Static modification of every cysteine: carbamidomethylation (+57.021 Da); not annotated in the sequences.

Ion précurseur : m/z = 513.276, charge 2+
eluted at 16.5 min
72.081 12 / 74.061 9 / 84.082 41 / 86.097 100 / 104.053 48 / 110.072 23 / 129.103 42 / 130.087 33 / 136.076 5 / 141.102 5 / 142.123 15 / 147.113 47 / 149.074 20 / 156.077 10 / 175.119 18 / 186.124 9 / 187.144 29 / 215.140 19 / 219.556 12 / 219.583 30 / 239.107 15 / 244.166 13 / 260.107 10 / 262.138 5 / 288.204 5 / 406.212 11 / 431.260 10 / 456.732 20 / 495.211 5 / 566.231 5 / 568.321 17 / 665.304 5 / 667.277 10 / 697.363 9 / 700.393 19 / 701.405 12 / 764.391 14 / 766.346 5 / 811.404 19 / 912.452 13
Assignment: ITNEHNAVK
Match confidence: very likely, 90%
Modifications: none
Formula: C43H72N14O15
Calculated mass: 1024.5302 Da
Bonds covered: 6 of 8
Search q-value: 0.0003
Taxon: Drosophila melanogaster
Measured neutral mass: 1024.537 Da
Assignments: 72.081 is immonium V, 74.061 is immonium T, 84.082 is immonium K-NH3, 86.097 is immonium L/I, 110.072 is immonium H, 129.103 is y1-H2O, 130.087 is y1-NH3, 147.113 is y1, 187.144 is a2, 215.140 is b2, 406.212 is y7²⁺, 431.260 is y4, 456.732 is y8²⁺, 568.321 is y5, 697.363 is y6, 811.404 is y7, 912.452 is y8

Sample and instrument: Species: Drosophila melanogaster. Recorded for this sample: material: flight muscle. Protease used: trypsin. Acquisition details: instrument Q Exactive HF, fragmentation HCD.